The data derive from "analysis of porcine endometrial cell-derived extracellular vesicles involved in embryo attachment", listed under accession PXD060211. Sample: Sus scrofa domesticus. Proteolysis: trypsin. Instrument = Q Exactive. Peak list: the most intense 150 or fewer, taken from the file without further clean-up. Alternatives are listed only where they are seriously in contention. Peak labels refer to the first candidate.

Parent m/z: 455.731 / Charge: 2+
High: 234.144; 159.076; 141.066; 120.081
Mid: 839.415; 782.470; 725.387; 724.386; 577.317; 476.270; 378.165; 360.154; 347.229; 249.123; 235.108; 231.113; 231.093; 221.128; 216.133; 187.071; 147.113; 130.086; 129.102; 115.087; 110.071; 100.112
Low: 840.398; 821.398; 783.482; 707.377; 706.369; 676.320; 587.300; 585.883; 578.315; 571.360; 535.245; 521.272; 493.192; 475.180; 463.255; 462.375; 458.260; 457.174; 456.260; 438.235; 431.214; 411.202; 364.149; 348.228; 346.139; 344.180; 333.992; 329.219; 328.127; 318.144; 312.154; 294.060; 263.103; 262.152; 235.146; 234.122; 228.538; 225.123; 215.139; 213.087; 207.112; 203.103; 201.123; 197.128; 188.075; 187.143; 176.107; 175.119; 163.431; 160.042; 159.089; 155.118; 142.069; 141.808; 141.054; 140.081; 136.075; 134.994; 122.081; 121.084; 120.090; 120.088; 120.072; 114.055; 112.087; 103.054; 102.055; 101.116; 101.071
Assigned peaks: 147.113 y1+ +K, 234.144 y2+ +S, 347.229 y3+ +I, 476.270 y4+ +E, 577.317 y5+ +T, 724.386 y6+ +F, 839.415 y7+ +D, 187.071 b2+ +AD, 129.102 y1-H2O+, 130.086 y1-NH3+, 216.133 y2-H2O+, 329.219 y3-H2O+, 458.260 y4-H2O+, 706.369 y6-H2O+, 821.398 y7-H2O+, 411.202 y7-H2O++, 159.076 a2+, 201.123 int(IS), 221.128 int(FT-CO), 231.113 int(FT-H2O), 235.108 int(DF-CO), 249.123 int(FT), 263.103 int(DF), 344.180 int(TEI), 346.139 int(DFT-H2O), 360.154 int(FTE-H2O), 364.149 int(DFT), 378.165 int(FTE), 431.214 int(TEIS), 493.192 int(DFTE), 102.055 imm E, 120.081 imm F, 121.084 imm F 13C, 188.075 b2+ 13C, 235.146 y2+ 13C, 578.315 y5+ 13C, 707.377 y6-H2O+ 13C, 725.387 y6+ 13C
Top hit: ADFTEISK (prob. 99%)
Mods: none; Matched intensity: 69%; Bond coverage: 7 of 7; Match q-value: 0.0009; Stretches of unproven order: none